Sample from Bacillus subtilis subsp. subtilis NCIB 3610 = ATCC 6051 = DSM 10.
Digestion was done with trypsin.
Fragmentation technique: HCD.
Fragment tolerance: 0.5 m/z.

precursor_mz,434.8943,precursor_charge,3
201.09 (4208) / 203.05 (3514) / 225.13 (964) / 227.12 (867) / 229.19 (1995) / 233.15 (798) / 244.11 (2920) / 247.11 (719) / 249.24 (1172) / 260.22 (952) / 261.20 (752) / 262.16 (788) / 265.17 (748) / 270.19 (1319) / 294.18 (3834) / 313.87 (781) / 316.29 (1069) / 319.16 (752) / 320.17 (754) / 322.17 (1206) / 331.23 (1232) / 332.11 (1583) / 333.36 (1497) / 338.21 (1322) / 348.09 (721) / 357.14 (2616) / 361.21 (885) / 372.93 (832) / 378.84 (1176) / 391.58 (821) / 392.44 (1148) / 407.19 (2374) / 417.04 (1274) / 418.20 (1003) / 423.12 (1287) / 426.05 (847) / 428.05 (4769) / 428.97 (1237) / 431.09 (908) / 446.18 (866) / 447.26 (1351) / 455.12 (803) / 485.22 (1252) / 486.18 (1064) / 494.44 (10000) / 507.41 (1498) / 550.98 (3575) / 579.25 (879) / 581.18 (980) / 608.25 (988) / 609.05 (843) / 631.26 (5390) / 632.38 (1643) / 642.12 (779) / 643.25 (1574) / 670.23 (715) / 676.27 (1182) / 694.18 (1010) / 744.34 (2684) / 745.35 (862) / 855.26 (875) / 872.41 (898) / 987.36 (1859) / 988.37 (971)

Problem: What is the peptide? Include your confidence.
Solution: SDLDQIHSIFK [0.99]

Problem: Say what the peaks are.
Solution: 203.05 (b2), 294.18 (y2), 316.29 (y5++), 372.93 (y6++), 407.19 (y3), 431.09 (b4), 494.44 (y8++), 550.98 (y9++), 579.25 (b10++), 608.25 (y10++), 631.26 (y5), 632.38 (y5 isotope), 744.34 (y6), 745.35 (y6 isotope), 872.41 (y7), 987.36 (y8), 988.37 (y8 isotope)